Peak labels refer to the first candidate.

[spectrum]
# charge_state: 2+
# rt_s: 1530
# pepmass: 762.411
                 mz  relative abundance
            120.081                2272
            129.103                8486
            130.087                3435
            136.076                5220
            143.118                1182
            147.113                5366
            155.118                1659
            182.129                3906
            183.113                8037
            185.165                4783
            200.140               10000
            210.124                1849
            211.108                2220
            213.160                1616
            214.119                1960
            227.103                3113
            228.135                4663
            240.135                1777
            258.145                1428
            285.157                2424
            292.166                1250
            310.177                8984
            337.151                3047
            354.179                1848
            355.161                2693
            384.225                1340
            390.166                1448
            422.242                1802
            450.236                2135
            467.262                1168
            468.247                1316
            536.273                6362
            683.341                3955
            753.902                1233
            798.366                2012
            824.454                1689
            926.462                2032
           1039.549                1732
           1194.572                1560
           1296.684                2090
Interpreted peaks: 120.081 immonium F | 129.103 y1-H2O | 130.087 y1-NH3 | 136.076 immonium Y | 147.113 y1 | 200.140 a2 | 210.124 b2-H2O | 211.108 b2-NH3 | 227.103 int PE | 228.135 b2 | 240.135 int GSI-H2O | 258.145 int GSI | 285.157 b3 | 292.166 y2-H2O | 310.177 y2 | 354.179 b4-H2O | 355.161 b4-NH3 | 390.166 int PEY | 467.262 b5-H2O | 468.247 b5-NH3 | 536.273 y4 | 683.341 y5 | 753.902 p-NH3²⁺ | 798.366 y6 | 824.454 b8-NH3 | 926.462 y7 | 1039.549 y8 | 1296.684 y11
Leading candidate: QVGSILKDFPEYK
Posterior probability: 0.99
Other possibilities: none
Calculated mass: 1522.8031 Da
Backbone bonds with an ion: 9 of 12
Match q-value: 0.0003
Organism: Nitrospira moscoviensis

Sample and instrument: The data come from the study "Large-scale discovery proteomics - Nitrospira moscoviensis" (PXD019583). Sample origin: Nitrospira moscoviensis. Recorded for this sample: strain: M-1; genome: NZ_CP011801.1; material: cells; medium: NOB mineral salts medium with nitrite; setting: membrane bioreactor, steady state; extract: membrane protein fraction (DDM solubilised). The peptides result from digestion with trypsin. The mass spectrometer was Q Exactive.